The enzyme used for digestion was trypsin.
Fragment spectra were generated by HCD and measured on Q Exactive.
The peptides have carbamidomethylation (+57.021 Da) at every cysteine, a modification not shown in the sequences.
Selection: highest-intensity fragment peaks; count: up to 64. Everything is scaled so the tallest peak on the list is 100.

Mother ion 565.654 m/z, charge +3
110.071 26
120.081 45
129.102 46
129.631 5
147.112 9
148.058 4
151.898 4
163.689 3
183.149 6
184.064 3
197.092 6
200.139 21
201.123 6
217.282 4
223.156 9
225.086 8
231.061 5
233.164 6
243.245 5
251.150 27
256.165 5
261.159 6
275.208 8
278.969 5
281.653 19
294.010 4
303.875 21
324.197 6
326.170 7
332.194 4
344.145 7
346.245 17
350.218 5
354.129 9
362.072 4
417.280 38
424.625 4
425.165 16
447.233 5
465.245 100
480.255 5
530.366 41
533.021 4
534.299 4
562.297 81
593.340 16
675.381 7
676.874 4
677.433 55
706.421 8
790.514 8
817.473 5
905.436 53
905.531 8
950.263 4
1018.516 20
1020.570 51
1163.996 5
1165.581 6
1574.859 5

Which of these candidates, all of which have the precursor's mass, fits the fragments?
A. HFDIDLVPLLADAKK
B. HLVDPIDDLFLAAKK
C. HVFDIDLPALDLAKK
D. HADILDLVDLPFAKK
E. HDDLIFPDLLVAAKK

B, namely HLVDPIDDLFLAAKK. b and y ions matched: 3 for A, 17 for B, 3 for C, 3 for D and 4 for E.

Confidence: 99%
Ions assigned: 147.11 is y1 +K, 275.21 is y2 +K, 346.25 is y3 +A, 417.28 is y4 +A, 530.37 is y5 +L, 677.43 is y6 +F, 790.51 is y7 +L, 1020.57 is y9 +DD, 251.15 is b2 +HL, 350.22 is b3 +V, 465.25 is b4 +D, 562.30 is b5 +P, 281.65 is b5++, 675.38 is b6 +I, 905.44 is b8 +DD, 1018.52 is b9 +L, 1165.58 is b10 +F, 129.10 is y1-H2O, 447.23 is b4-H2O, 223.16 is a2, 534.30 is a5, 200.14 is AK internal, 231.06 is DD internal, 233.16 is LF-CO internal, 256.17 is LAA internal, 261.16 is LF internal, 326.17 is DPI internal, 332.19 is FLA internal, 344.15 is IDD internal, 110.07 is imm. H, 120.08 is imm. F